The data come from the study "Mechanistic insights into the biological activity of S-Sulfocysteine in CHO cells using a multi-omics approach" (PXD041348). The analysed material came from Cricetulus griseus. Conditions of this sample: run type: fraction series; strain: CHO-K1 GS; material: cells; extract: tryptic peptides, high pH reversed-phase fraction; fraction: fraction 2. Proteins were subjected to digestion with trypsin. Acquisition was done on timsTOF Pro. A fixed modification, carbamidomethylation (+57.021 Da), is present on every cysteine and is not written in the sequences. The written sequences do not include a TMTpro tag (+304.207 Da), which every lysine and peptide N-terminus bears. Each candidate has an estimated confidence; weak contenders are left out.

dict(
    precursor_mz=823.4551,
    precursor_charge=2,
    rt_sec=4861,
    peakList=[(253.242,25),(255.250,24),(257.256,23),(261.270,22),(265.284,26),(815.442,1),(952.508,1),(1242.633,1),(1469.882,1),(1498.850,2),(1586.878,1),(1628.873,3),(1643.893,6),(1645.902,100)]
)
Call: VGEFSGANKE
Probability: 90%
Chemical formula: C60[13C]14H118N14[15N]4O23
Calculated monoisotopic mass: 1644.8968 Da
Precursor mass error: -0.7 ppm
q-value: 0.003
Protein: Thioredoxin (Txn, A0A8C2LND3)
Protein positions: 86-95
Species: Cricetulus griseus
Neutral mass: 1644.896 Da
Peptide ends: one end was not made by the enzyme
Residues the ladder does not order: G2-A7, N8-K9
Ions assigned: b7 (952.51); y9 (1242.63); b9 (1498.85); prec (1645.90)